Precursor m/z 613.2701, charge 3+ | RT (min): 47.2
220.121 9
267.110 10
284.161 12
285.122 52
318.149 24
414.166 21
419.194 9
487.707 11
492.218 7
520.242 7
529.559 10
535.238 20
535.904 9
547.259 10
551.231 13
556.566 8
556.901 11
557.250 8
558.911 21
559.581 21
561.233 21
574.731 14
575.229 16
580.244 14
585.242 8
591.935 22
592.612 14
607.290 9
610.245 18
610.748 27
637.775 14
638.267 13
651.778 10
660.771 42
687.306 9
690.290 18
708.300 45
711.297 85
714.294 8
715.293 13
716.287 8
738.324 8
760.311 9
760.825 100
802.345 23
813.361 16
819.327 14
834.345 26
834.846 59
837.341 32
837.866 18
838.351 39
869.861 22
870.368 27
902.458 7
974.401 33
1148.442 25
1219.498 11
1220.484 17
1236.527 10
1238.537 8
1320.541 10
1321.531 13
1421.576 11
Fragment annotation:
- 267.11: y2-H2O
- 285.12: y2
- 318.15: b3
- 414.17: y3
- 419.19: AM(+15.99)VT internal
- 487.71: y7^2+
- 492.22: b9-H2O^2+
- 556.57: y13^3+
- 556.90: y13^3+ isotope
- 561.23: y4
- 574.73: y8^2+
- 575.23: y8^2+ isotope
- 580.24: y14^3+
- 591.94: precursor-CH4SO^3+
- 610.25: y9^2+
- 610.75: y9^2+ isotope
- 660.77: y10^2+
- 690.29: y5-H2O
- 708.30: y5
- 711.30: y11^2+
- 760.83: y12^2+
- 802.35: y13-CH4SO^2+
- 819.33: y6-H2O
- 834.35: y13^2+
- 837.34: y6
- 837.87: y14-CH4SO^2+
- 869.86: y14^2+
- 870.37: y14^2+ isotope
- 974.40: y7
- 1148.44: y8
- 1219.50: y9
- 1320.54: y10
- 1421.58: y11
First choice: VAM(+15.99)VTTAC(+71.04)HEFFEHE
Est. probability: 99%
Modifications: oxidation on M3 and propionamide on C8; Formula: C80H116N20O26S2; Bonds covered: 13 of 14; Protein: Protein S100-B (S100B, P04271); Order not fixed by the main ion series: H14-E15

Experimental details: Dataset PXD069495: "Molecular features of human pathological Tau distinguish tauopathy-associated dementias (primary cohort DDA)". In terms of species, the sample is from Homo sapiens. Experimental condition: material: cerebral cortex; clinical group: chronic traumatic encephalopathy; extract: sarkosyl-insoluble fraction. The proteins were cleaved with trypsin. Data acquired on timsTOF Pro.